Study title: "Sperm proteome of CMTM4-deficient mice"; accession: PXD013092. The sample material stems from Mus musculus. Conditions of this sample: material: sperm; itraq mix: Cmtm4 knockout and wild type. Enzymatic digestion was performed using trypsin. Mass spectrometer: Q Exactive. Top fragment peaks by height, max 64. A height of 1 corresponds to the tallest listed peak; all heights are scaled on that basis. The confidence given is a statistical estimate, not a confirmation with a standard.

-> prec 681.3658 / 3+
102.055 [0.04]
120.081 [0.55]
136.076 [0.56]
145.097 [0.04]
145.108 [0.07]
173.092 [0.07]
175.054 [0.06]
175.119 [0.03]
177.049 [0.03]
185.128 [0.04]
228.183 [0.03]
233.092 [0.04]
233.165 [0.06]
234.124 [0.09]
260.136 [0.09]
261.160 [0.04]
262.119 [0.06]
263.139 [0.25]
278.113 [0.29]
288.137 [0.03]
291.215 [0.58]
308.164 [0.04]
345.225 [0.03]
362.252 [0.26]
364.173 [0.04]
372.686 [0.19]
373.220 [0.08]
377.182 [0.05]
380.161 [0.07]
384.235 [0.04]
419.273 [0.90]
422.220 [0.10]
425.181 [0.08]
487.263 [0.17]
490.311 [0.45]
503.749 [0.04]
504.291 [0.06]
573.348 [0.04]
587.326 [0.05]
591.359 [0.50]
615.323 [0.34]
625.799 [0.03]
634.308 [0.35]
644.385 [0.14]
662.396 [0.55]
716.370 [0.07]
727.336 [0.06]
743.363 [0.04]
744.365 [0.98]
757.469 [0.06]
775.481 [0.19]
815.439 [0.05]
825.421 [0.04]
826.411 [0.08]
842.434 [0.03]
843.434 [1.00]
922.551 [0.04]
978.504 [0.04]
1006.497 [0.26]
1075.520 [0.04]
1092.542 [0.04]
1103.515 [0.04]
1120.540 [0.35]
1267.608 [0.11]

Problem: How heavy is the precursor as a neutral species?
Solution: Taking the proton mass 1.00728 off the m/z and then multiplying by 3 gives 2041.076 Da.

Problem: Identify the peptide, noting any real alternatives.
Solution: (itraq4)-DINQEVYNFLATAGAK(itraq4) (99%)

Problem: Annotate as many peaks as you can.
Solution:
- 291.215: y1
- 362.252: y2
- 419.273: y3
- 490.311: y4
- 591.359: y5
- 662.396: y6
- 775.481: y7
- 922.551: y8
- 260.136: b1
- 373.220: b2
- 487.263: b3
- 615.323: b4
- 744.365: b5
- 843.434: b6
- 1006.497: b7
- 1120.540: b8
- 1267.608: b9
- 573.348: y5-H2O
- 644.385: y6-H2O
- 757.469: y7-H2O
- 727.336: b5-NH3
- 825.421: b6-H2O
- 826.411: b6-NH3
- 1103.515: b8-NH3
- 345.225: a2
- 587.326: a4
- 716.370: a5
- 815.439: a6
- 978.504: a7
- 1092.542: a8
- 145.097: int(AT-CO)
- 173.092: int(AT)
- 185.128: int(LA)
- 233.165: int(FL-CO)
- 234.124: int(NF-CO)
- 261.160: int(FL)
- 262.119: int(NF)
- 263.139: int(VY)
- 278.113: int(YN)
- 377.182: int(VYN)
- 425.181: int(YNF)
- 102.055: immonium E
- 120.081: immonium F
- 136.076: immonium Y
- 145.108: intact tag

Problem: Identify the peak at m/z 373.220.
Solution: The identity of the m/z 373.220 peak is b2: the first 2 residues (DI), charge 1+.

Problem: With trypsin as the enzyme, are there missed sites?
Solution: None.

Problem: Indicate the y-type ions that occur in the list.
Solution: y1, y2, y3, y4, y5, y6, y7 and y8.

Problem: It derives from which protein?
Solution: Aconitate hydratase, mitochondrial (Aco2, Q99KI0), residues 145 to 160.